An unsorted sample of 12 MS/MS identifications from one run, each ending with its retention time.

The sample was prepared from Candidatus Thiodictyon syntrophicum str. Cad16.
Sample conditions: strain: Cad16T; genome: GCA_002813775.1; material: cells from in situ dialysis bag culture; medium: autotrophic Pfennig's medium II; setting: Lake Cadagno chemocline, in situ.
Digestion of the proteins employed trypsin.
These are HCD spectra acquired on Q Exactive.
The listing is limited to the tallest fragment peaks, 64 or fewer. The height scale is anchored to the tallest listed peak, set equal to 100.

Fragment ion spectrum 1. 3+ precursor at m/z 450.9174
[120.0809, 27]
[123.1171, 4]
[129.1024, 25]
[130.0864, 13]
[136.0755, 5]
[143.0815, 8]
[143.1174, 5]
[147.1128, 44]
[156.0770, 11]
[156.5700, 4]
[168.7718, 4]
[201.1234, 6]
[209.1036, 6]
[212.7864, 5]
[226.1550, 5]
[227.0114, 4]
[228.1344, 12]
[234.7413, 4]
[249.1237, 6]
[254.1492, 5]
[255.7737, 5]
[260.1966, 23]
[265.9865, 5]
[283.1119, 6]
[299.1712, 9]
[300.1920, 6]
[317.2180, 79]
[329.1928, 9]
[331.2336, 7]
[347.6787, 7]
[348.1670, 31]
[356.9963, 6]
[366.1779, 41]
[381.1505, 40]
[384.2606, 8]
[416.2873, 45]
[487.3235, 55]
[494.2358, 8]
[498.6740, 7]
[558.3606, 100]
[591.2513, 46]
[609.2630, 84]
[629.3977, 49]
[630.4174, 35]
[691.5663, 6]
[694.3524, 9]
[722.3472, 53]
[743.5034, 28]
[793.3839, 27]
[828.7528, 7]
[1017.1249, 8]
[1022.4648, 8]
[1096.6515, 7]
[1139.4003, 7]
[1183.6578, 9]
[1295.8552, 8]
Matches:
* EVHAGDIAAAVGLK	firm, 99%
Marked peaks:
129.1024 → y1-H2O
130.0864 → y1-NH3
143.0815 → AA internal
147.1128 → y1
201.1234 → a2
209.1036 → HA internal
228.1344 → AVG internal
260.1966 → y2
299.1712 → AAVG internal
300.1920 → y3-NH3
317.2180 → y3
329.1928 → y11^3+
348.1670 → b3-H2O
366.1779 → b3
381.1505 → HAGD internal
416.2873 → y4
487.3235 → y5
494.2358 → b5
558.3606 → y6
591.2513 → b6-H2O
609.2630 → b6
629.3977 → y7
694.3524 → a7
722.3472 → b7
793.3839 → b8
Eluted at 55.5 min

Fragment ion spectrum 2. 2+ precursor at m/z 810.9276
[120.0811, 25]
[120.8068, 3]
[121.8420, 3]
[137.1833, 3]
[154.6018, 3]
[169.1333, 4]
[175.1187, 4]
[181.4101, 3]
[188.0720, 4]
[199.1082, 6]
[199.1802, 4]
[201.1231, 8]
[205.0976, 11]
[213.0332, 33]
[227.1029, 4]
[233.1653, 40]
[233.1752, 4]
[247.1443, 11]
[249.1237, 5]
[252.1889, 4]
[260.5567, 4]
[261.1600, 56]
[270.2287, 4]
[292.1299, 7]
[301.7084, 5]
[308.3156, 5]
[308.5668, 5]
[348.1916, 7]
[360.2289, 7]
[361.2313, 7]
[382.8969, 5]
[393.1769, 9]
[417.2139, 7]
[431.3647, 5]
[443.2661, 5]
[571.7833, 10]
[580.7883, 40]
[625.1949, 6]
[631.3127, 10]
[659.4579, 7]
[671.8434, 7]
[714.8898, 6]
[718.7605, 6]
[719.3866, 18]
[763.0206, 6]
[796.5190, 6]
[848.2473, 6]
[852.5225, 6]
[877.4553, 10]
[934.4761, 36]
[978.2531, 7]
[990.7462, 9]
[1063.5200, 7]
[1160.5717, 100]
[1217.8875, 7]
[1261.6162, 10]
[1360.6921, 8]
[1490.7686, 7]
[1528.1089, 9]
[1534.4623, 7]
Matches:
* FLVTPEGGTPQAFTR	good, 90%
Marked peaks:
120.0811 → imm. F
175.1187 → y1
199.1082 → TP internal
201.1231 → VT internal
227.1029 → PE internal
233.1653 → a2
249.1237 → FT internal
261.1600 → b2
360.2289 → b3
443.2661 → b4-H2O
571.7833 → y11-H2O^2+
580.7883 → y11^2+
631.3127 → y12^2+
671.8434 → y13-H2O^2+
719.3866 → y6
877.4553 → y8
934.4761 → y9
1063.5200 → y10
1160.5717 → y11
1261.6162 → y12
1360.6921 → y13
Eluted at 63.5 min

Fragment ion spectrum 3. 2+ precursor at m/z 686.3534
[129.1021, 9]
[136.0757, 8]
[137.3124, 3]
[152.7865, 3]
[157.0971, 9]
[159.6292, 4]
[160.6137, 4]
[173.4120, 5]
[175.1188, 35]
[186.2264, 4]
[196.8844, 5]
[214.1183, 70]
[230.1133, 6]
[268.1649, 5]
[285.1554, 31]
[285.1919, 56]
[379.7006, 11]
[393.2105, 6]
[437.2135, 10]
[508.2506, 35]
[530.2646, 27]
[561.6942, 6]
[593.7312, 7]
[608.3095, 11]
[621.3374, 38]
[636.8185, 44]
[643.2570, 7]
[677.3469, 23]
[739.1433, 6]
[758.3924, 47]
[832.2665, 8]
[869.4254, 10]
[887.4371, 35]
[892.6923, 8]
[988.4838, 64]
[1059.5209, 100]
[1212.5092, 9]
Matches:
* VGGVATEHLAFDR	firm, 99%
Marked peaks:
129.1021 → a2
157.0971 → b2
175.1188 → y1
214.1183 → b3
285.1554 → GGVA internal
379.7006 → y6^2+
437.2135 → y3
508.2506 → y4
530.2646 → y9^2+
608.3095 → y11^2+
621.3374 → y5
636.8185 → y12^2+
677.3469 → parent-H2O^2+
758.3924 → y6
869.4254 → y7-H2O
887.4371 → y7
988.4838 → y8
1059.5209 → y9
Eluted at 39.1 min

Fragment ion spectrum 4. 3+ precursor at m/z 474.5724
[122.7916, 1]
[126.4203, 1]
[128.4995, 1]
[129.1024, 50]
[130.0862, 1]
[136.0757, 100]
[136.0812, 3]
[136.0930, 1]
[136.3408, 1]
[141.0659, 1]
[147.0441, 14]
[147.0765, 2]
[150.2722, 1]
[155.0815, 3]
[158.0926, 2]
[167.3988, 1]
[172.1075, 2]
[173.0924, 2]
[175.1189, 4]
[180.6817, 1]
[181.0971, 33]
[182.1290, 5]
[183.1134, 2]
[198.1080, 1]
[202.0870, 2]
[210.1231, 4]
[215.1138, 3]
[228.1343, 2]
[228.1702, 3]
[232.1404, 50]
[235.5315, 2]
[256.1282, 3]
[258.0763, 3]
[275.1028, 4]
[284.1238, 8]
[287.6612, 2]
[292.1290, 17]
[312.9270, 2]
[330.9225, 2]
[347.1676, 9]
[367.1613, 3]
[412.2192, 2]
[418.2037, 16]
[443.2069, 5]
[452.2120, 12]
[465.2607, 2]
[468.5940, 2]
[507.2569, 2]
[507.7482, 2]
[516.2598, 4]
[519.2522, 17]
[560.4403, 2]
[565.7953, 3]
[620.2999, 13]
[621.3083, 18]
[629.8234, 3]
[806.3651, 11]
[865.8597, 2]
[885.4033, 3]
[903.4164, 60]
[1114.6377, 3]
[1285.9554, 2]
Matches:
* YQVKPGETTADGR	firm, 99%
Marked peaks:
136.0757 → imm. Y
155.0815 → PG internal
158.0926 → y1-NH3
173.0924 → TA internal
175.1189 → y1
215.1138 → y2-NH3
228.1343 → QV internal
228.1702 → VK internal
232.1404 → y2
275.1028 → b2-NH3
284.1238 → PGE internal
292.1290 → b2
347.1676 → y3
412.2192 → KPGE internal
418.2037 → y4
443.2069 → y9-H2O^2+
452.2120 → y9^2+
507.2569 → y10-H2O^2+
507.7482 → y10-NH3^2+
516.2598 → y10^2+
519.2522 → y5
565.7953 → y11^2+
620.2999 → y6
621.3083 → y12-NH3^2+
629.8234 → y12^2+
806.3651 → y8
885.4033 → y9-H2O
903.4164 → y9
Eluted at 13.9 min

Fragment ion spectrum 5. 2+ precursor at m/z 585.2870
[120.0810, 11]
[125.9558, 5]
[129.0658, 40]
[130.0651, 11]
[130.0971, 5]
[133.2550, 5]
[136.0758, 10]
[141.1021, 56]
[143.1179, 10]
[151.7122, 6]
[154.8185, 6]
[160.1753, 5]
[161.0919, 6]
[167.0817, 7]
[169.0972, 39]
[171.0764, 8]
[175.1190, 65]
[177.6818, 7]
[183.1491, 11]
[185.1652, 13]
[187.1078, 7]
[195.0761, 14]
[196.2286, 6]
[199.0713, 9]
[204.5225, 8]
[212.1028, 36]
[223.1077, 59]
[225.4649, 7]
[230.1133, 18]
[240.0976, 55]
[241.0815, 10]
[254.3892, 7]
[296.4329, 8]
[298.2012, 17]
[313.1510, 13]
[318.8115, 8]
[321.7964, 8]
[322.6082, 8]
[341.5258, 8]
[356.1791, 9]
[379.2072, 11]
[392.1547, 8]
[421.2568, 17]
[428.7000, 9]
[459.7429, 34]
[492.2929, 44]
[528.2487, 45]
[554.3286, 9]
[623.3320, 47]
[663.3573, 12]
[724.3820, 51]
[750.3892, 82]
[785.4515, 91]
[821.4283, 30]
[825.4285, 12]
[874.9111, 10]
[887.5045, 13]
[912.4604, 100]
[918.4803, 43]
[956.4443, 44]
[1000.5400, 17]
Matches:
* EQSTTMAFVR	firm, 99%
Marked peaks:
120.0810 → imm. F
175.1190 → y1
230.1133 → a2
240.0976 → b2-H2O
241.0815 → b2-NH3
421.2568 → y3
492.2929 → y4
623.3320 → y5
724.3820 → y6
825.4285 → y7
912.4604 → y8
Eluted at 39.6 min

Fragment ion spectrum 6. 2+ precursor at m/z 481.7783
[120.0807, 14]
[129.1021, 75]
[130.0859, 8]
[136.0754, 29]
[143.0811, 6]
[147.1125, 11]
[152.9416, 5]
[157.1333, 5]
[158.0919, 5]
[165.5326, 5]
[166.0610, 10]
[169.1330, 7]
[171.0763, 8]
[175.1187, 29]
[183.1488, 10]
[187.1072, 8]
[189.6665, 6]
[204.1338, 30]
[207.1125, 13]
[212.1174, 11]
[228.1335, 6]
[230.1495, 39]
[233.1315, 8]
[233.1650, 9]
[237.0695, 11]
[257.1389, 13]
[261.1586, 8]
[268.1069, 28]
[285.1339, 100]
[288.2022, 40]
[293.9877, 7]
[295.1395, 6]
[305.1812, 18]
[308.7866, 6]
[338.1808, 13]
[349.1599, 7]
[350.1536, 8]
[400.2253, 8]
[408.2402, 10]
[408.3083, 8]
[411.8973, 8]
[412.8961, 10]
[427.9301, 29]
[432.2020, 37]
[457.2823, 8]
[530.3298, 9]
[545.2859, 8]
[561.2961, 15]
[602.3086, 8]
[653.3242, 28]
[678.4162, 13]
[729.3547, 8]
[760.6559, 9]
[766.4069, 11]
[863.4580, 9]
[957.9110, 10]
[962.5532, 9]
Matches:
* FHFLITKG	firm, 99%
Marked peaks:
120.0807 → imm. F
187.1072 → y2-NH3
204.1338 → y2
257.1389 → a2
285.1339 → b2
305.1812 → y3
408.2402 → y7^2+
432.2020 → b3
545.2859 → b4
678.4162 → y6
Eluted at 42.3 min

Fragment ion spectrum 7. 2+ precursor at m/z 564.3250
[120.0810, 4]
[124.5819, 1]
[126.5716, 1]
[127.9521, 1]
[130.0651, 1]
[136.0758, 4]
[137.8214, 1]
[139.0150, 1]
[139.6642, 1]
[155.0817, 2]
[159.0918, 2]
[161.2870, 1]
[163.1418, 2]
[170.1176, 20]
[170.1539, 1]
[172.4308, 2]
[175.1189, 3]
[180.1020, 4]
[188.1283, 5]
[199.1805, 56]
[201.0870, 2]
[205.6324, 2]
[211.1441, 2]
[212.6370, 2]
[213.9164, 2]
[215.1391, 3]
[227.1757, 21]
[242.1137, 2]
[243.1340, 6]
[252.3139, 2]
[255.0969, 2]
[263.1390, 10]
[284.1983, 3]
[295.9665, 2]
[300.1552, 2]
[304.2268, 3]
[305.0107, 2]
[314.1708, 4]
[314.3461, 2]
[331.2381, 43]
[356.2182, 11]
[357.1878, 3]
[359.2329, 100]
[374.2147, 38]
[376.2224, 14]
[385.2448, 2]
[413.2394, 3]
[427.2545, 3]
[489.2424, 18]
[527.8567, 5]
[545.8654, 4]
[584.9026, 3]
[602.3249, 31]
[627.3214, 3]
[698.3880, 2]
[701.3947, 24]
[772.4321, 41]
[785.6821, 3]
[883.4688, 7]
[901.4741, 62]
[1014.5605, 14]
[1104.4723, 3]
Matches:
* ILEAVIDAGAR	firm, 99%
Marked peaks:
175.1189 → y1
199.1805 → a2
201.0870 → EA internal
215.1391 → LE-CO internal
227.1757 → b2
243.1340 → LE internal
284.1983 → AVI internal
300.1552 → EAV internal
314.1708 → LEA internal
356.2182 → b3
357.1878 → y4-NH3
374.2147 → y4
413.2394 → LEAV internal
427.2545 → b4
489.2424 → y5
602.3249 → y6
701.3947 → y7
772.4321 → y8
883.4688 → y9-H2O
901.4741 → y9
1014.5605 → y10
Eluted at 57.0 min

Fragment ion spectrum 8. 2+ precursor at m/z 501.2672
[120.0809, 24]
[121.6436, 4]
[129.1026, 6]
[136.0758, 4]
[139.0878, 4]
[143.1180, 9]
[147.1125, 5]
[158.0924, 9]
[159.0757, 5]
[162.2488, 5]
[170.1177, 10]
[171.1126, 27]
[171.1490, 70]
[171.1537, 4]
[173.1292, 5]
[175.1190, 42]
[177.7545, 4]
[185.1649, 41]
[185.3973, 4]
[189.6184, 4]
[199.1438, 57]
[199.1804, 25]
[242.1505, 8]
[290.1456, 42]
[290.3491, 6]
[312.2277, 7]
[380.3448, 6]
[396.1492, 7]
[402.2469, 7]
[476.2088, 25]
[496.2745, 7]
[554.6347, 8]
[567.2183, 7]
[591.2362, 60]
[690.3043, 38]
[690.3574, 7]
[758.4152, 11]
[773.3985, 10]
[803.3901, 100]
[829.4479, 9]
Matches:
* VVLVDADDR	firm, 99%
Marked peaks:
158.0924 → y1-NH3
171.1490 → a2
175.1190 → y1
199.1438 → b2
290.1456 → y2
312.2277 → b3
476.2088 → y4
591.2362 → y5
690.3043 → y6
803.3901 → y7
Eluted at 34.9 min

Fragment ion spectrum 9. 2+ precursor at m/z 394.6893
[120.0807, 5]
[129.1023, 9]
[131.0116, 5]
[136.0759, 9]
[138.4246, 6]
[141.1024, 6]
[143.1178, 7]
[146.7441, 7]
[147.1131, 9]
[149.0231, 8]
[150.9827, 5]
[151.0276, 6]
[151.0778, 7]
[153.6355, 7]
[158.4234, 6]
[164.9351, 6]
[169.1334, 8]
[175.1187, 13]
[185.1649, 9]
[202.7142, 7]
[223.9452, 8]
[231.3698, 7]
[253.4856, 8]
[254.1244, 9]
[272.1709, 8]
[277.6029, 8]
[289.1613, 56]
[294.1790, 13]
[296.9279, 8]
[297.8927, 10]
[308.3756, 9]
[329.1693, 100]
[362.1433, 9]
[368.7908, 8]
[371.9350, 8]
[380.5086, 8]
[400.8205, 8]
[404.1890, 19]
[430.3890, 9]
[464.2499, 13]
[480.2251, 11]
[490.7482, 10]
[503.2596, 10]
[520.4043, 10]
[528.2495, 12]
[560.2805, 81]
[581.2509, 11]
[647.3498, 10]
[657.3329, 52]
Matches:
* MPGVDGGR	firm, 99%
Marked peaks:
175.1187 → y1
289.1613 → y3
329.1693 → y7^2+
404.1890 → y4
503.2596 → y5
560.2805 → y6
657.3329 → y7
Eluted at 18.1 min

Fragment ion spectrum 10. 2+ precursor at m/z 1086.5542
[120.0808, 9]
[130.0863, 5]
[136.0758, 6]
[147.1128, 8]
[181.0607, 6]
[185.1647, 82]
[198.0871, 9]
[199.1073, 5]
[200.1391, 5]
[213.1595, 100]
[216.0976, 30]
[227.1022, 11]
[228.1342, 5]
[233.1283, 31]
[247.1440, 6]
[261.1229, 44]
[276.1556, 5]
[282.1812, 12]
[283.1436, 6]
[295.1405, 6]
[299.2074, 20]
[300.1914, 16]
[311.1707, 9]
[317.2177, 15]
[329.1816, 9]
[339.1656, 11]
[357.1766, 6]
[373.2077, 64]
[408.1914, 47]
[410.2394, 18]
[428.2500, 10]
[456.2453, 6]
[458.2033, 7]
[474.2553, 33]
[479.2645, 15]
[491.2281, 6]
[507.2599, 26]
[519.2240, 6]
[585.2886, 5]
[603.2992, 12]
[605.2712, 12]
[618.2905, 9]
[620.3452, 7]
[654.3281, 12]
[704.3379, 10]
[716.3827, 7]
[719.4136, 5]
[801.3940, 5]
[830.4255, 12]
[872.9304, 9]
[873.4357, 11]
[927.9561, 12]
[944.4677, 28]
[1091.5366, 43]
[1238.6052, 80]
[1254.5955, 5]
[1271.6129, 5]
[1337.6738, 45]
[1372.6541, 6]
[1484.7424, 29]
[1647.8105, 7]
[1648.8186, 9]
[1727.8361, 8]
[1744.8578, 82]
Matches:
* VLSQPYFVFFNNLETPEK	firm, 99%
Marked peaks:
120.0808 → imm. F
130.0863 → y1-NH3
136.0758 → imm. Y
147.1128 → y1
185.1647 → a2
198.0871 → SQ-H2O internal
199.1073 → TP internal
200.1391 → NL-CO internal
213.1595 → b2
216.0976 → SQ internal
227.1022 → PE internal
228.1342 → NL internal
233.1283 → PY-CO internal
247.1440 → FV internal
261.1229 → PY internal
276.1556 → y2
282.1812 → b3-H2O
300.1914 → b3
311.1707 → LSQ-H2O internal
329.1816 → LSQ internal
339.1656 → NLE-H2O internal
357.1766 → NLE internal
373.2077 → y3
408.1914 → PYF internal
410.2394 → b4-H2O
428.2500 → b4
456.2453 → y4-H2O
474.2553 → y4
507.2599 → PYFV internal
585.2886 → y5-H2O
603.2992 → y5
654.3281 → PYFVF internal
716.3827 → y6
801.3940 → PYFVFF internal
830.4255 → y7
872.9304 → y14^2+
873.4357 → y14^2+ isotope
927.9561 → y15-H2O^2+
944.4677 → y8
1091.5366 → y9
1238.6052 → y10
1337.6738 → y11
1484.7424 → y12
1647.8105 → y13
1648.8186 → y13 isotope
1727.8361 → y14-NH3
1744.8578 → y14
Eluted at 92.9 min

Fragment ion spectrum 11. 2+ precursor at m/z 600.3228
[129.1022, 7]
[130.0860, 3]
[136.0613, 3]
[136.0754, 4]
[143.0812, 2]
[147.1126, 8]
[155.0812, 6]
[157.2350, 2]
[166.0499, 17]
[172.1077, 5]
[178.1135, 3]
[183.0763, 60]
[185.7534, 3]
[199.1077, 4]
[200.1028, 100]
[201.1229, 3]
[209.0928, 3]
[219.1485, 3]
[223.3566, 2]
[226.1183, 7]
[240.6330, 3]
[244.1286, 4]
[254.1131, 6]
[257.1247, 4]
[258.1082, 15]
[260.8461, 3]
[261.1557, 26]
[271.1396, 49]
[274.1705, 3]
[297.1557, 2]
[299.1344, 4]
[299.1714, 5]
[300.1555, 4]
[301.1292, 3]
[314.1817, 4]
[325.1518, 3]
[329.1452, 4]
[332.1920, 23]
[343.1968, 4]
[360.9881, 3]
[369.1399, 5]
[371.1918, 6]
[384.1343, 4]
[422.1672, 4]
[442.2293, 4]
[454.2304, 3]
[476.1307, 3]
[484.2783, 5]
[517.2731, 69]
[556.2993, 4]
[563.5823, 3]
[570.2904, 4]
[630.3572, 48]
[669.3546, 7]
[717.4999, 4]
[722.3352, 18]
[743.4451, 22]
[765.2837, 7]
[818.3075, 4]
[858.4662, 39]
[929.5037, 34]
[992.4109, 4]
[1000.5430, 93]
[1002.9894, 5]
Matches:
* AQAADILGQANK	firm, 99%
Marked peaks:
129.1022 → y1-H2O
130.0860 → y1-NH3
143.0812 → AA internal
147.1126 → y1
172.1077 → a2
183.0763 → b2-NH3
200.1028 → b2
244.1286 → y2-NH3
254.1131 → b3-NH3
257.1247 → GQA internal
258.1082 → AAD internal
261.1557 → y2
271.1396 → b3
299.1714 → LGQ internal
300.1555 → ADI internal
314.1817 → y3-H2O
325.1518 → b4-NH3
332.1920 → y3
371.1918 → AADI internal
517.2731 → y5
570.2904 → b6
630.3572 → y6
743.4451 → y7
858.4662 → y8
929.5037 → y9
1000.5430 → y10
Eluted at 35.5 min

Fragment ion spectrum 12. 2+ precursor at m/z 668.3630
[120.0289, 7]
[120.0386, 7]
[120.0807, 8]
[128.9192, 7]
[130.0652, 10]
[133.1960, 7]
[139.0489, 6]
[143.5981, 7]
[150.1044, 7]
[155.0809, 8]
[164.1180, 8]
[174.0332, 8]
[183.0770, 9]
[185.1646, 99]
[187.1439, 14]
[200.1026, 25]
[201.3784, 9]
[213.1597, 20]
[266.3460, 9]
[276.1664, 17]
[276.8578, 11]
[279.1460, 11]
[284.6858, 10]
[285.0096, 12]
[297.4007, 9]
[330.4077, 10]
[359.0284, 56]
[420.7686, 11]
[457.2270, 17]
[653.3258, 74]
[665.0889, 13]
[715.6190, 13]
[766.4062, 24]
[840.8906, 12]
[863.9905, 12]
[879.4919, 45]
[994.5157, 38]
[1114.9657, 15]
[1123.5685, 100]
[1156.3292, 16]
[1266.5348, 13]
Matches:
* IVEDLLFTETR	firm, 99%
Marked peaks:
120.0807 → imm. F
185.1646 → a2
213.1597 → b2
276.1664 → y2
457.2270 → b4
653.3258 → y5
766.4062 → y6
879.4919 → y7
994.5157 → y8
1123.5685 → y9
Eluted at 72.7 min